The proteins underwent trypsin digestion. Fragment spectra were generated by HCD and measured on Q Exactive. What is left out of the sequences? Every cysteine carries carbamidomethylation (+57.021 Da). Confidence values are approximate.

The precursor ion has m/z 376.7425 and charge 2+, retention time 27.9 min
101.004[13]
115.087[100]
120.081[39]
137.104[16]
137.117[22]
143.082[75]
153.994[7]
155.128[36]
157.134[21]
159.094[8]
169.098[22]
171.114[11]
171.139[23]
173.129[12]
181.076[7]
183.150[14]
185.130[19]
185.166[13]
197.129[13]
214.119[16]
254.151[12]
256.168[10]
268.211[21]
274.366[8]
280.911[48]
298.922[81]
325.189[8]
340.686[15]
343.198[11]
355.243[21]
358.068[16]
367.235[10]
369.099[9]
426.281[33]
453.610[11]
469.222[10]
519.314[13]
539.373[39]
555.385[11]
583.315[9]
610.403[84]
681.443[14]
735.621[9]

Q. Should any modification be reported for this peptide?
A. Yes. Modification list: a heavy SILAC label on K8.

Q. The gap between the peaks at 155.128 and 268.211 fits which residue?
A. The spacing comes out at 113.083. That corresponds to leucine or isoleucine (L/I), residue mass 113.084.

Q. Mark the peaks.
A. 155.13 = y1, 268.21 = y2, 355.24 = y3, 426.28 = y4, 610.40 = y6, 681.44 = y7, 143.08 = b2, 214.12 = b3, 137.12 = y1-H2O, 115.09 = a2, 157.13 = int(AL-CO), 185.13 = int(AL), 256.17 = int(AAL), 343.20 = int(ALAS)

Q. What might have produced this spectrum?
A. AAALASLK(+8.01), probability 0.99

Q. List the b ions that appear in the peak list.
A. b2 and b3.

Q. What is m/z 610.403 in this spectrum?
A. It is y6 at m/z 610.403: the last 6 residues (ALASLK), charge 1+.

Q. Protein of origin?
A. Serine palmitoyltransferase 1 (SPTLC1, O15269), residues 119 to 126.

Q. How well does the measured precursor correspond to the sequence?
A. Referenced to the computed m/z of 376.7414, the error is +2.8 ppm.